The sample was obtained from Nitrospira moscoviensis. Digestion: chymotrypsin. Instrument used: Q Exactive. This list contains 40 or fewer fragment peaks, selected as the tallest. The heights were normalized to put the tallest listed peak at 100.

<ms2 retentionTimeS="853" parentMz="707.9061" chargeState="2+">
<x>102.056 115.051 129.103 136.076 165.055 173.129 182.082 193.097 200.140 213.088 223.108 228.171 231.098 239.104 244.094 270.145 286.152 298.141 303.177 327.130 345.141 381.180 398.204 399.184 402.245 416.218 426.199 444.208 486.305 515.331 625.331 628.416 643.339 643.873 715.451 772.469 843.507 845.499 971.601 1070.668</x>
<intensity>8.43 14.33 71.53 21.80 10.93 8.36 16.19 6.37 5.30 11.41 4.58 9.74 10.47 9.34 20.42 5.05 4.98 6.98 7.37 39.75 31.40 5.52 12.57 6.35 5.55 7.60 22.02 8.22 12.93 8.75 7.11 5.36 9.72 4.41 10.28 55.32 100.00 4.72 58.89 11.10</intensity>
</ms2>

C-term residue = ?
It is glutamine (Q).

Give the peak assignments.
102.056 immonium E | 115.051 b2 | 200.140 int KA | 213.088 int ET-H2O | 228.171 int VK | 231.098 int ET | 244.094 b3 | 286.152 y2-NH3 | 303.177 y2 | 327.130 b4-H2O | 345.141 b4 | 402.245 y3 | 416.218 a5 | 426.199 b5-H2O | 444.208 b5 | 486.305 y9^2 | 515.331 y4 | 625.331 b7-H2O | 628.416 y5 | 643.339 b7 | 715.451 y6 | 772.469 y7 | 843.507 y8 | 971.601 y9 | 1070.668 y10

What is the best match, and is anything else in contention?
GGETVKAGSIIVRQ (confident, 99%)